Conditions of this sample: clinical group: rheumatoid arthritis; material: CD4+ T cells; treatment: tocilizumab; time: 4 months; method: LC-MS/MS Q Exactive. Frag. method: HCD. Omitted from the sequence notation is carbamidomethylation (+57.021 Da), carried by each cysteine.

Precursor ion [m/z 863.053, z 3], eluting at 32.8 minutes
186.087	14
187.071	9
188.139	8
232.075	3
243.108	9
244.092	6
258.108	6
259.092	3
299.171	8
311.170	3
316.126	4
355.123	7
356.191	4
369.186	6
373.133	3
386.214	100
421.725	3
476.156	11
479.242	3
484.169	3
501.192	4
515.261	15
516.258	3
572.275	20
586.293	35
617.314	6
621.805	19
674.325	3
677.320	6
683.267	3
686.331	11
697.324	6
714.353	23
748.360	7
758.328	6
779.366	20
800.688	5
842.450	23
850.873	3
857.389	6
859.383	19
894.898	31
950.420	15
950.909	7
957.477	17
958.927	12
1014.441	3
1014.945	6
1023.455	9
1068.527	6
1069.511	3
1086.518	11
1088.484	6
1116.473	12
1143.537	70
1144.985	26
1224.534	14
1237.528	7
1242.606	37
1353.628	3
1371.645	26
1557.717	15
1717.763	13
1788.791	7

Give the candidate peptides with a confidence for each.
* LGQGGEEQACWEVGEDKQAEPGGR - 0.99

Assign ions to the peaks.
internal GQ at 186.09; internal GE at 187.07; internal AC at 232.08; internal GQG at 243.11; internal GGE at 244.09; internal EQ at 258.11; internal EE at 259.09; b3 at 299.17; internal WE at 316.13; b4 at 356.19; y4-NH3 at 369.19; internal GGEE at 373.13; y4 at 386.21; y8++ at 421.73; internal CWE at 476.16; y9++ at 479.24; y5 at 515.26; y11++ at 572.28; y6 at 586.29; y12++ at 621.81; y13-H2O++ at 677.32; y13++ at 686.33; y7-NH3 at 697.32; y7 at 714.35; y14++ at 779.37; y8 at 842.45; y15-NH3++ at 850.87; prec-NH3+++ at 857.39; y15++ at 859.38; y16++ at 894.90; y17-NH3++ at 950.42; y9 at 957.48; y17++ at 958.93; y18-H2O++ at 1014.44; y18-NH3++ at 1014.95; y18++ at 1023.46; y10 at 1086.52; y20++ at 1116.47; y11 at 1143.54; y21++ at 1144.99; y23++ at 1237.53; y12 at 1242.61; y13-H2O at 1353.63; y13 at 1371.65; y14 at 1557.72; y15 at 1717.76; y16 at 1788.79

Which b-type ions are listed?
b3 and b4.

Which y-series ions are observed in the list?
y4, y5, y6, y7, y8, y9, y10, y11, y12, y13, y14, y15, y16, y17, y18, y20, y21 and y23.

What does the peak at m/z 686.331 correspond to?
The ion at m/z 686.331 is y13++, corresponding to the last 13 residues (EVGEDKQAEPGGR), charge 2+.

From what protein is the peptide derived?
Rho GTPase-activating protein 30 (ARHGAP30, Q7Z6I6), residues 645 to 668.